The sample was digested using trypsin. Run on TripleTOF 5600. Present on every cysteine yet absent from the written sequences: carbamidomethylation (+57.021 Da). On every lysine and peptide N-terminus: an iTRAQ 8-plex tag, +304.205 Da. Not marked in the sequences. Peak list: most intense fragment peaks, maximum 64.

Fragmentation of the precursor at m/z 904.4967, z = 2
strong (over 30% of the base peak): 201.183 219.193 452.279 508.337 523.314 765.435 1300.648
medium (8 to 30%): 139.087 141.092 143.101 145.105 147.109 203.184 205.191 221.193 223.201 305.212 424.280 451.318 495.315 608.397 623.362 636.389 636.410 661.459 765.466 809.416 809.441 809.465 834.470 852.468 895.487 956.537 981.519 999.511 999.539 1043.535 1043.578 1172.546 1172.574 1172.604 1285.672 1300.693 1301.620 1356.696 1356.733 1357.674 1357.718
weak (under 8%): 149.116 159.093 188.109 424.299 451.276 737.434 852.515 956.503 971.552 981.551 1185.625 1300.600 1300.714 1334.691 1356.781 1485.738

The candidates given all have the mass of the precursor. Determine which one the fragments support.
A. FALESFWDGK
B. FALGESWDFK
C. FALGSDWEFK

Candidate A.

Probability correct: 0.99
Peak identities: 159.09 -> Imm-W, 305.21 -> intact tag, 424.28 -> a1, 451.32 -> y1, 452.28 -> b1, 495.32 -> a2, 508.34 -> y2, 523.31 -> b2, 608.40 -> a3, 623.36 -> y3, 636.41 -> b3, 765.44 -> b4, 809.44 -> y4, 834.47 -> b5-H2O, 852.47 -> b5, 895.49 -> p-H2O 2+, 956.50 -> y5, 981.52 -> b6-H2O, 999.54 -> b6, 1043.54 -> y6, 1172.57 -> y7, 1185.63 -> b7, 1285.67 -> y8, 1300.65 -> b8, 1356.70 -> y9, 1357.67 -> b9